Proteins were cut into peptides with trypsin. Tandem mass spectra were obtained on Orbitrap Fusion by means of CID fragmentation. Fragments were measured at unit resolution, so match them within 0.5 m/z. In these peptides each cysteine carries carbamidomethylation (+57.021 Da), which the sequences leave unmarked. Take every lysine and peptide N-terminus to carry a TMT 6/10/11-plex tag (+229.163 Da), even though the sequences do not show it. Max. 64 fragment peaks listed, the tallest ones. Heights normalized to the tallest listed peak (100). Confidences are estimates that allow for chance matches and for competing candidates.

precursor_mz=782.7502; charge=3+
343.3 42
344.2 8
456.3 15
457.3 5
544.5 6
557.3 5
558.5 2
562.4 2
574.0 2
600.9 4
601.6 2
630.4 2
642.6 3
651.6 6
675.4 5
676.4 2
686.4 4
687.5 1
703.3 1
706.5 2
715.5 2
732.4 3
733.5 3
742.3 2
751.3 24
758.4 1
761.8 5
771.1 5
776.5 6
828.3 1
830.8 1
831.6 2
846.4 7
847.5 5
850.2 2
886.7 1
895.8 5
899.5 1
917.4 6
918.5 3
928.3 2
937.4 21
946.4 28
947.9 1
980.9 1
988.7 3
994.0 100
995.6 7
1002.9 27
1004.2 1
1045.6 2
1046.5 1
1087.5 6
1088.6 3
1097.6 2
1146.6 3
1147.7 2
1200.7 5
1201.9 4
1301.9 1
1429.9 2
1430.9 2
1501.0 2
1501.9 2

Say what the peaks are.
y3 +PAR = 343.3; y4 +L = 456.3; y5 +T = 557.3; y6 +E = 686.4; y7 +C = 846.4; y8 +A = 917.4; y9 +Q = 1045.6; y10 +T = 1146.6; y10++ = 574.0; b3 +FGQ = 562.4; b4 +L = 675.4; b5 +T = 776.5; b7 +PD = 988.7; b8 +V = 1087.5; b9 +L = 1200.7; b9++ = 600.9; b10++ +T = 651.6; b11 +Q = 1429.9; b11++ = 715.5; b12 +A = 1501.0; b12++ = 751.3; b15++ +CET = 946.4; b16++ +L = 1002.9; b16-H2O++ = 994.0; b15-H2O++ or b15-NH3++ = 937.4; y4 13C = 457.3; y5 13C = 558.5; b4 13C = 676.4; y6 13C = 687.5; y7 13C = 847.5; y8 13C = 918.5; y9 13C = 1046.5; b8 13C = 1088.6; y10 13C = 1147.7; b9 13C = 1201.9; b11 13C = 1430.9; b12 13C = 1501.9

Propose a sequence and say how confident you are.
1. FGQLTPDVLTQACETLPAR (almost certain, 99%)